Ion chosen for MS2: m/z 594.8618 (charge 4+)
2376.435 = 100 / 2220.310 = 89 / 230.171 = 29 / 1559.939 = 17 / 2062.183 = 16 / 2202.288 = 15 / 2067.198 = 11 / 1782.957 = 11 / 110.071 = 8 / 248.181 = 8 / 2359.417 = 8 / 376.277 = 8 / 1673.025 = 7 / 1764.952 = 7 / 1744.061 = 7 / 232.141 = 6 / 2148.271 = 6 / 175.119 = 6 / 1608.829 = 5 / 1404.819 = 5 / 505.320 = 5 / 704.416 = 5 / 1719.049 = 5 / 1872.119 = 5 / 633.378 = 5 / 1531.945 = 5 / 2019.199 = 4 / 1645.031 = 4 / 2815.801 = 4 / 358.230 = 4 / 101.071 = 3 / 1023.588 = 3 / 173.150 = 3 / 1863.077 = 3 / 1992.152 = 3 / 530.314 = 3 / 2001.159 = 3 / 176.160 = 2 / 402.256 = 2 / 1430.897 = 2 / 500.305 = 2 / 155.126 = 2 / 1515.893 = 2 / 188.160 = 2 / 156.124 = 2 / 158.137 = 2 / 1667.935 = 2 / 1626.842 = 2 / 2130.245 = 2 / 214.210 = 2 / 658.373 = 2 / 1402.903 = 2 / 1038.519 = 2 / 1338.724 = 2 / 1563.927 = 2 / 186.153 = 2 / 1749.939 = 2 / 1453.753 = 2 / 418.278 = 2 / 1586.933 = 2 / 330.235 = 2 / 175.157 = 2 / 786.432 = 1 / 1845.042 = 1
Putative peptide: (tmt)-QAAK(tmt)SK(tmt)EELAQEK(tmt), probability 99%
Modified residues: a TMT 6/10/11-plex tag on the N-terminus, a TMT 6/10/11-plex tag on K4, a TMT 6/10/11-plex tag on K6 and a TMT 6/10/11-plex tag on K13
Theoretical neutral mass: 2375.4195 Da
Share of listed intensity explained: 45%
Cleavages seen: 8 of 12
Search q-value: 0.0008
Taxon: Homo sapiens
Precursor neutral mass: 2375.418 Da
Peak annotations: 2376.435: parent; 230.171: intact tag; 1559.939: b8; 376.277: y1; 1673.025: b9; 1744.061: b10; 505.320: y2; 704.416: y4; 1872.119: b11; 633.378: y3; 1531.945: a8; 2019.199: y12; 1645.031: a9; 358.230: b1; 101.071: imm. Q; 2001.159: b12; 1430.897: b7; 500.305: b3; 1402.903: a7; 330.235: a1

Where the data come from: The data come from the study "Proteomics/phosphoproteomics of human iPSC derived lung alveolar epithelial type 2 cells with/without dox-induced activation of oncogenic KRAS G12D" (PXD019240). Sample from Homo sapiens. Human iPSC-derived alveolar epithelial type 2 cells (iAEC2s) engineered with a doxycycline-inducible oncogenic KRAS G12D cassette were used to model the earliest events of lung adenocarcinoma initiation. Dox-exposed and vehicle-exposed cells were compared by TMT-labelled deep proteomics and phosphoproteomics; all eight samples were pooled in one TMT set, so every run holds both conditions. Protein digestion was performed with trypsin. Analysis was carried out on Q Exactive HF-X. Where isotope peaks gave a fragment's charge, it was converted to its singly charged m/z.